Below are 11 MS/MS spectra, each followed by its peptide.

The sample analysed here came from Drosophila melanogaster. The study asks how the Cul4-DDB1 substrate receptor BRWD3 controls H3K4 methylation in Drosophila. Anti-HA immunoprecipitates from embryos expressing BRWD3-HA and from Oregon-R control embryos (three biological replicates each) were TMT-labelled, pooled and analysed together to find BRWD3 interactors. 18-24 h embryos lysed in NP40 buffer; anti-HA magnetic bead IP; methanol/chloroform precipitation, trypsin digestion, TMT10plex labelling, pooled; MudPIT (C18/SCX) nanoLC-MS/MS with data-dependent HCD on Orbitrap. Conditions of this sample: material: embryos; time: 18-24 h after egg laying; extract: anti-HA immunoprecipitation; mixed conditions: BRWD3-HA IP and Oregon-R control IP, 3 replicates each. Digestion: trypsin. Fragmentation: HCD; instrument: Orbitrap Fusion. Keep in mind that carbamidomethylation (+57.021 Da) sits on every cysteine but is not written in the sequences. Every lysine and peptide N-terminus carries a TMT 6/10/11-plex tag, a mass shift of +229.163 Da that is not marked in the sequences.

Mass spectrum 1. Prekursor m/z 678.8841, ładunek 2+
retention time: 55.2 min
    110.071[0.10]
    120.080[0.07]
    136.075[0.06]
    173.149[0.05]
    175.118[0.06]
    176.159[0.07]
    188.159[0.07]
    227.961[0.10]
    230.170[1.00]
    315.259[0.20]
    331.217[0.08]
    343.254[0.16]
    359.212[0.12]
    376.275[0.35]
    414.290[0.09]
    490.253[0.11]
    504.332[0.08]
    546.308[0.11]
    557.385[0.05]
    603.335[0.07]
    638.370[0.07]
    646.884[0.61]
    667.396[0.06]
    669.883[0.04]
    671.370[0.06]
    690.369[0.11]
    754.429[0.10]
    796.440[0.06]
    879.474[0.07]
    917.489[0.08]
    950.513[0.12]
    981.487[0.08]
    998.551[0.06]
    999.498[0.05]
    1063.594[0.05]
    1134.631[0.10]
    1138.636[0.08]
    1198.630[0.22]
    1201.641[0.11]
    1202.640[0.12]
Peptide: EMLSYQK (99%)
Fragment annotation: {"136.075": "imm(Y)", "230.170": "whole tag", "331.217": "a1", "359.212": "b1", "376.275": "y1", "490.253": "b2", "504.332": "y2", "603.335": "b3", "667.396": "y3", "669.883": "precursor-H2O++", "690.369": "b4", "754.429": "y4", "981.487": "b6", "998.551": "y6"}

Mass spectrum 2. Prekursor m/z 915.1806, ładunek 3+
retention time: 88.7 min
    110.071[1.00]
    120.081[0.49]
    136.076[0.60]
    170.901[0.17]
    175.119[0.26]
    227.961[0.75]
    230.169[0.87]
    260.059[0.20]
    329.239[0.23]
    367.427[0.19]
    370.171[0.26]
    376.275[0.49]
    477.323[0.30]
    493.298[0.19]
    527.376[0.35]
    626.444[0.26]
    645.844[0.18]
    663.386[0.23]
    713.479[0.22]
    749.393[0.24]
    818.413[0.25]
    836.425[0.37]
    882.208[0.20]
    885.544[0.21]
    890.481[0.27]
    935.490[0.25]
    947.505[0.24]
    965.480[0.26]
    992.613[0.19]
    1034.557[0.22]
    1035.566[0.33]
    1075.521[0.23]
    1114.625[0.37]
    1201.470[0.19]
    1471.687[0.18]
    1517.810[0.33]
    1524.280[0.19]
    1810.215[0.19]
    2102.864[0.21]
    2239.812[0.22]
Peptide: VVVVSGNTELPANSLVVSGFDVVGR (90%)
Fragment annotation: {"120.081": "imm(F)", "175.119": "y1", "230.169": "whole tag", "329.239": "b1", "370.171": "int(PANS)", "527.376": "b3", "626.444": "b4", "713.479": "b5", "749.393": "y7", "818.413": "y8-H2O", "836.425": "y8", "935.490": "y9", "1034.557": "y10", "1114.625": "b9"}

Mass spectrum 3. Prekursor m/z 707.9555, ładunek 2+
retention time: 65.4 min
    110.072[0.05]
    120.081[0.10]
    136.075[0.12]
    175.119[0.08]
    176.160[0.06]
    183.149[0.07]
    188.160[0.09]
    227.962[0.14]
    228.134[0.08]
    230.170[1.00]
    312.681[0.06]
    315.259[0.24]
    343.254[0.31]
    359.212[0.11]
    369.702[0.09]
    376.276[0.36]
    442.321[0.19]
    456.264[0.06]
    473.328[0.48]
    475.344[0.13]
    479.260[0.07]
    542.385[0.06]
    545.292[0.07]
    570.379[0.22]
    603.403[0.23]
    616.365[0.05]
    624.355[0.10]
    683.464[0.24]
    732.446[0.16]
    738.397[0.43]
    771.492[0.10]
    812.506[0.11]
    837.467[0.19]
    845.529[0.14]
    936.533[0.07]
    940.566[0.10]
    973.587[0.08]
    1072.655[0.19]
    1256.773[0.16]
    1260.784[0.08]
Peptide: IVQLEGAVK (99%)
Fragment annotation: {"228.134": "int(VQ)", "230.170": "whole tag", "315.259": "a1", "343.254": "b1", "376.276": "y1", "442.321": "b2", "475.344": "y2", "542.385": "a3", "570.379": "b3", "603.403": "y4", "683.464": "b4", "732.446": "y5", "812.506": "b5", "845.529": "y6", "940.566": "b7", "973.587": "y7", "1072.655": "y8"}

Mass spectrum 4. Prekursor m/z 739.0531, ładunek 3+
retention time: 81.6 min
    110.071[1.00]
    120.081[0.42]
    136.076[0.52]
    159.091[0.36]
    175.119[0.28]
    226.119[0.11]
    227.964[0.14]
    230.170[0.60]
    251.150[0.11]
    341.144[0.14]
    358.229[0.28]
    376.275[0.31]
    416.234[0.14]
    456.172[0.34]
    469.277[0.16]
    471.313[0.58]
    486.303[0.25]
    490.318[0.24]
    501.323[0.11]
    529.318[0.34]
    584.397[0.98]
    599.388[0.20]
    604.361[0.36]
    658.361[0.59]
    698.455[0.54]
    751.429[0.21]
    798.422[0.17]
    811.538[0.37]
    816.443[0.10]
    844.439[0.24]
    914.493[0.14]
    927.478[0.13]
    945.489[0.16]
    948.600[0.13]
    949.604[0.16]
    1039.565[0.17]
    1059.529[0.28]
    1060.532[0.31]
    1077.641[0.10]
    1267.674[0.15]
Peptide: EGIEWTNIEYFNNK (99%)
Fragment annotation: {"120.081": "imm(F)", "136.076": "imm(Y)", "159.091": "imm(W)", "230.170": "whole tag", "376.275": "y1", "416.234": "b2", "490.318": "y2", "501.323": "a3", "529.318": "b3", "604.361": "y3", "658.361": "b4", "751.429": "y4", "816.443": "a5", "844.439": "b5", "914.493": "y5", "927.478": "b6-H2O", "945.489": "b6", "1059.529": "b7", "1060.532": "b7 M+1"}

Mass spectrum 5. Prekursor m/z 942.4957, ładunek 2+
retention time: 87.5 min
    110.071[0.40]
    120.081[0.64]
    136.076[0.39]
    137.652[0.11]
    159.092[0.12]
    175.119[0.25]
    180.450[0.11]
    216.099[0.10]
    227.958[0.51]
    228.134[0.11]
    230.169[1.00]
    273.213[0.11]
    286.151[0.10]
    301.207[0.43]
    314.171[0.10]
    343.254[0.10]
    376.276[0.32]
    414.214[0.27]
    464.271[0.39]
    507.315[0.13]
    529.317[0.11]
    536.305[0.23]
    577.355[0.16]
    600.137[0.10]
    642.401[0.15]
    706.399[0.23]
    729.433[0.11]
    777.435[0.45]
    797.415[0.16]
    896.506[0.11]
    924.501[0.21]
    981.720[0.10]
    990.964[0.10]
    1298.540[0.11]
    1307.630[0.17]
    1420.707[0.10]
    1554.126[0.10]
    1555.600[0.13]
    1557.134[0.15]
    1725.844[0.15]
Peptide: AYLEAFYNFCK (99%)
Fragment annotation: {"120.081": "imm(F)", "136.076": "imm(Y)", "230.169": "whole tag", "273.213": "a1", "301.207": "b1", "314.171": "int(LEA)", "376.276": "y1", "464.271": "b2", "536.305": "y2", "577.355": "b3", "706.399": "b4", "777.435": "b5", "797.415": "y4", "896.506": "a6", "924.501": "b6", "1307.630": "y8", "1420.707": "y9"}

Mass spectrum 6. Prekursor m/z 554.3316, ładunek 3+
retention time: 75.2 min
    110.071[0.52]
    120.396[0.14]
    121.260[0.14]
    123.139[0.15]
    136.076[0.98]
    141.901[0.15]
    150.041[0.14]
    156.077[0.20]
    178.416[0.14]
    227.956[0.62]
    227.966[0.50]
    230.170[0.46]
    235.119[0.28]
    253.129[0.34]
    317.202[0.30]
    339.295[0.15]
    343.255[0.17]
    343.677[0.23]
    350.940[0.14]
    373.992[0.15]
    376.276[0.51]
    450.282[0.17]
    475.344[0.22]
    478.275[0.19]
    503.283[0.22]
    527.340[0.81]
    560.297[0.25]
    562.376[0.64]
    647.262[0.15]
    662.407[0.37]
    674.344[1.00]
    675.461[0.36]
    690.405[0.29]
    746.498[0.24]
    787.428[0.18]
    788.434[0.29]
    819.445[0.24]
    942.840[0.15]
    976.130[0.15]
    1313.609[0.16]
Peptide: SWGNLQALSVK (99%)
Fragment annotation: {"230.170": "whole tag", "317.202": "b1", "376.276": "y1", "475.344": "y2", "503.283": "b2", "560.297": "b3", "562.376": "y3", "674.344": "b4", "675.461": "y4", "746.498": "y5", "787.428": "b5"}

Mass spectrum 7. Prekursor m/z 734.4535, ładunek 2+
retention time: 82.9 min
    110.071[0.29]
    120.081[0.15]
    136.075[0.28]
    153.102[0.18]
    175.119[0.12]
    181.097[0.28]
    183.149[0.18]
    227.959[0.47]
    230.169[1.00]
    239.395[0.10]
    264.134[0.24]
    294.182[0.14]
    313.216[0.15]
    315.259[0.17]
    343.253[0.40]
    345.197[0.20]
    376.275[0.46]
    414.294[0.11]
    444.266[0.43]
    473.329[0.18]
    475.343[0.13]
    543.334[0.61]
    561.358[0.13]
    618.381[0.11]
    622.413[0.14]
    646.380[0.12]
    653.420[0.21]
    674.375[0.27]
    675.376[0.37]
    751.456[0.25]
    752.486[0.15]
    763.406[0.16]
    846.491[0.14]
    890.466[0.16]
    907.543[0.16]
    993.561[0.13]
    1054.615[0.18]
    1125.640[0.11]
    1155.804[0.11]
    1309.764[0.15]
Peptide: LAFGVEFVK (99%)
Fragment annotation: {"120.081": "imm(F)", "230.169": "whole tag", "315.259": "a1", "343.253": "b1", "376.275": "y1", "414.294": "b2", "475.343": "y2", "561.358": "b3", "618.381": "b4", "622.413": "y3", "751.456": "y4", "846.491": "b6", "907.543": "y6", "993.561": "b7", "1054.615": "y7", "1125.640": "y8"}

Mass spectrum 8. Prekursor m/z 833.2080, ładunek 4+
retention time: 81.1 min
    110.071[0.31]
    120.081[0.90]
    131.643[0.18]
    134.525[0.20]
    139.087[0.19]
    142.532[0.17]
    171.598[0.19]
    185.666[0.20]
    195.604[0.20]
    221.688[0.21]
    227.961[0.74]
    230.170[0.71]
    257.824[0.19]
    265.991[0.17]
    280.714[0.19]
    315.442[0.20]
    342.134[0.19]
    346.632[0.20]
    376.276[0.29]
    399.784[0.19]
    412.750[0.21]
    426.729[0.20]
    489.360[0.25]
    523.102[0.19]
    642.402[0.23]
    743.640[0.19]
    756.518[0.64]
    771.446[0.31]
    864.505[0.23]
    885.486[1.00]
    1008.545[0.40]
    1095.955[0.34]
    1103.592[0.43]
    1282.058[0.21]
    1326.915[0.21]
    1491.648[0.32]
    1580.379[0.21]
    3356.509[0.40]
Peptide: ALLDENFALVGDDGKAENENPGLIK (90%)
Fragment annotation: {"120.081": "imm(F)", "230.170": "whole tag", "376.276": "y1", "489.360": "y2", "642.402": "b4", "756.518": "y5", "771.446": "b5", "864.505": "y12++", "885.486": "b6", "1103.592": "b8"}

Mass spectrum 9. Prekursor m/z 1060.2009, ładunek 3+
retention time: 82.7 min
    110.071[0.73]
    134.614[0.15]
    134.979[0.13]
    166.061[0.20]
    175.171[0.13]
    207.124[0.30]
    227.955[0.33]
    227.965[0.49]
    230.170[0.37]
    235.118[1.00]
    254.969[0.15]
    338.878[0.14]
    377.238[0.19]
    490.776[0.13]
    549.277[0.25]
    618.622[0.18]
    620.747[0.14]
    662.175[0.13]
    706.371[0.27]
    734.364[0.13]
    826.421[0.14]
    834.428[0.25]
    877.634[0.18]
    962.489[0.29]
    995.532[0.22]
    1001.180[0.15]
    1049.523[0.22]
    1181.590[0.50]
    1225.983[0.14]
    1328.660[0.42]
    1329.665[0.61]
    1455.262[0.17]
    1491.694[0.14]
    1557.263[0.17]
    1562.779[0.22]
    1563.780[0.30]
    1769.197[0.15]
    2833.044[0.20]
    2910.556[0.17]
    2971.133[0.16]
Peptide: FTNNQQSPLELDPHFGEGIYLPNYR (90%)
Fragment annotation: {"110.071": "imm(H)", "230.170": "whole tag", "377.238": "b1", "549.277": "y4", "706.371": "b4", "834.428": "b5", "962.489": "b6", "995.532": "y8", "1049.523": "b7", "1181.590": "y10", "1328.660": "y11", "1329.665": "y11 M+1", "1562.779": "y13", "1563.780": "y13 M+1"}

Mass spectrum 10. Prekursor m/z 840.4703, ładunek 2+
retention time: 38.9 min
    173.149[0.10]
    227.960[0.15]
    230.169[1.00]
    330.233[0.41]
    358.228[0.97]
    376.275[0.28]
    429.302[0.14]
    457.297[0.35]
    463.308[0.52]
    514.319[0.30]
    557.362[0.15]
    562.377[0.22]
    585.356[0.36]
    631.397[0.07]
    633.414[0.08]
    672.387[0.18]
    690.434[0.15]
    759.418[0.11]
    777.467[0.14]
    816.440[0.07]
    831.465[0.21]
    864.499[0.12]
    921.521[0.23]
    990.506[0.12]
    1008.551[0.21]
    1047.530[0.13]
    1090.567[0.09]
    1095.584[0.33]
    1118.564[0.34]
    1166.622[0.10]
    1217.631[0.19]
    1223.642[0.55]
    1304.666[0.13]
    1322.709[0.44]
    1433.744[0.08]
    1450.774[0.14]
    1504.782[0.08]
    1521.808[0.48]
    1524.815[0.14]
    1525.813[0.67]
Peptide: QVGASSGSSGAVSK (99%)
Fragment annotation: {"230.169": "whole tag", "330.233": "a1", "358.228": "b1", "376.275": "y1", "429.302": "a2", "457.297": "b2", "463.308": "y2", "514.319": "b3", "557.362": "a4", "562.377": "y3", "585.356": "b4", "633.414": "y4", "672.387": "b5", "690.434": "y5", "759.418": "b6", "777.467": "y6", "816.440": "b7", "831.465": "precursor-H2O++", "864.499": "y7", "921.521": "y8", "990.506": "b9", "1008.551": "y9", "1047.530": "b10", "1090.567": "a11", "1095.584": "y10", "1118.564": "b11", "1166.622": "y11", "1217.631": "b12", "1223.642": "y12", "1304.666": "b13", "1322.709": "y13"}

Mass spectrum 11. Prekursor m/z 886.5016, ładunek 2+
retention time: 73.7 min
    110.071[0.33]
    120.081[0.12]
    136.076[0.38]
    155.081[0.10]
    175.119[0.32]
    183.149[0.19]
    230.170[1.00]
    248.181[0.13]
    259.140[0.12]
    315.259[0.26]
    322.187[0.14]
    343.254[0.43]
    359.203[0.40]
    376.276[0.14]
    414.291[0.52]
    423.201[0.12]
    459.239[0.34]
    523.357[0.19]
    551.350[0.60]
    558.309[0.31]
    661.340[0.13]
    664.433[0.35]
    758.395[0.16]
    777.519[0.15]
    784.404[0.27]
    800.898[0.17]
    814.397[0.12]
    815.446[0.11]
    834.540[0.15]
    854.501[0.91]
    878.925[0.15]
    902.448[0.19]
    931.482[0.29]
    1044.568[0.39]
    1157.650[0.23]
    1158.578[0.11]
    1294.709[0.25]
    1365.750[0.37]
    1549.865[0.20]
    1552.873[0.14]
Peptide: IAHLLGLSVTDM(+15.99)TR (99%)
Fragment annotation: {"110.071": "imm(H)", "175.119": "y1", "230.170": "whole tag", "259.140": "y2-NH3", "315.259": "a1", "322.187": "int(AHL)", "343.254": "b1", "359.203": "y3-CH4SO", "414.291": "b2", "423.201": "y3", "523.357": "a3", "551.350": "b3", "664.433": "b4", "777.519": "b5", "834.540": "b6", "854.501": "precursor-CH4SO++", "931.482": "y9-CH4SO", "1044.568": "y10-CH4SO", "1157.650": "y11-CH4SO", "1294.709": "y12-CH4SO", "1365.750": "y13-CH4SO"}